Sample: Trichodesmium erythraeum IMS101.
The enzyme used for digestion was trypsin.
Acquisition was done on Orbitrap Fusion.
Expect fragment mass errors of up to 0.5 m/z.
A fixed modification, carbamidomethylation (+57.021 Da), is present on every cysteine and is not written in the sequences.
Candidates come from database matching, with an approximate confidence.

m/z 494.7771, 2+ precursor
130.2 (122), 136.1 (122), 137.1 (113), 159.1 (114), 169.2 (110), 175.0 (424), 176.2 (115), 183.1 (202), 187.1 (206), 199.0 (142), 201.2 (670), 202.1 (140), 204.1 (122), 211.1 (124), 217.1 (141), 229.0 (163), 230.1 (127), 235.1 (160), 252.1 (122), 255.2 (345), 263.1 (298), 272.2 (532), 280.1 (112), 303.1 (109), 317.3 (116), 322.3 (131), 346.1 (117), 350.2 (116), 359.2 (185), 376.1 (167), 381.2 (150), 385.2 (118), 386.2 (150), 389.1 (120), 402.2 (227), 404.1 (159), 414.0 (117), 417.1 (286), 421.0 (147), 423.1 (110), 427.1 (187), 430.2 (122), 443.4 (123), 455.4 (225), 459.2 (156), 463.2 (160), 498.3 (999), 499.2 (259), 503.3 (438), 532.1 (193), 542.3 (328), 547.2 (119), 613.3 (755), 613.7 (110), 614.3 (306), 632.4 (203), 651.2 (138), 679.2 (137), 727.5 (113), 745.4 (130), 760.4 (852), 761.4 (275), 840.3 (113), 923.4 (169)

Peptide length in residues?
It contains 8 residues.

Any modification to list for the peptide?
No, none.

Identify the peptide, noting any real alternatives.
EVFDLLPR 99%

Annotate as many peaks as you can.
498.3 y4 | 760.4 y6 | 613.3 y5 | 201.2 a2 | 272.2 y2 | 175.0 y1 | 761.4 y6 isotope | 499.2 y4 isotope | 376.1 b3 | 229.0 b2 | 211.1 b2-18 | 430.2 y7^2 | 385.2 y3

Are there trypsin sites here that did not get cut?
None.